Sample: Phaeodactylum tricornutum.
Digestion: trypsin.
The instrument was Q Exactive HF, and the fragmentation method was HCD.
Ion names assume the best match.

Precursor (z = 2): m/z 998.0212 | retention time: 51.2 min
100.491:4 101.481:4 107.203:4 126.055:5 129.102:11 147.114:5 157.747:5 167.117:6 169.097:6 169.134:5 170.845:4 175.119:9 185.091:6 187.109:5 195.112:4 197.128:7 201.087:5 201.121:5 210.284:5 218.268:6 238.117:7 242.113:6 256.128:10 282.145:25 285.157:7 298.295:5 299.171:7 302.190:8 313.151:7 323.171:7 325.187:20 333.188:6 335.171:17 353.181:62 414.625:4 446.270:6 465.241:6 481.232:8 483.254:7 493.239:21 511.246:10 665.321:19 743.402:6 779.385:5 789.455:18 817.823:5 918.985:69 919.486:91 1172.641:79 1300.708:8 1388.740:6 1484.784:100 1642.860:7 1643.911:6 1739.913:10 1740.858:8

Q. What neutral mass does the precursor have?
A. Result 1994.028 Da; calc: (m/z − 1.00728) × 2.

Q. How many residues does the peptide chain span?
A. The peptide has 21 residues.

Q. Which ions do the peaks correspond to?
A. {"167.117": "internal PP-28", "169.097": "internal AP", "169.134": "internal PV-28", "175.119": "y1", "185.091": "internal PS", "195.112": "internal PP", "197.128": "internal PV", "238.117": "b3-18", "242.113": "internal PSG", "256.128": "b3", "282.145": "internal PPS", "313.151": "internal SQP", "325.187": "a4", "333.188": "y3", "335.171": "b4-18", "353.181": "b4", "446.270": "y4", "483.254": "a6", "493.239": "b6-18", "511.246": "b6", "789.455": "y7", "918.985": "y19(2+)", "919.486": "y19(2+) isotope", "1172.641": "y11", "1300.708": "y13", "1484.784": "y15", "1642.860": "y17", "1739.913": "y18"}

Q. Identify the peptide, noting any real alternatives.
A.
- SAPPSAPSGAPASQPVFLGTR, probability 99%

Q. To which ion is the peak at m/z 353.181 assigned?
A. The m/z 353.181 peak is b4, meaning the first 4 residues (SAPP), charge 1+.

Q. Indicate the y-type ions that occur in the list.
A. y1, y3, y4, y7, y11, y13, y15, y17, y18 and y19.

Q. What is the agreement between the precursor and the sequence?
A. The calculated m/z is 998.0183, so the error is +2.9 ppm.

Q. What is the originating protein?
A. dihydrolipoyllysine-residue succinyltransferase (PTTT1_LOCUS31782, A0A8J9SZL0), residues 125 to 145.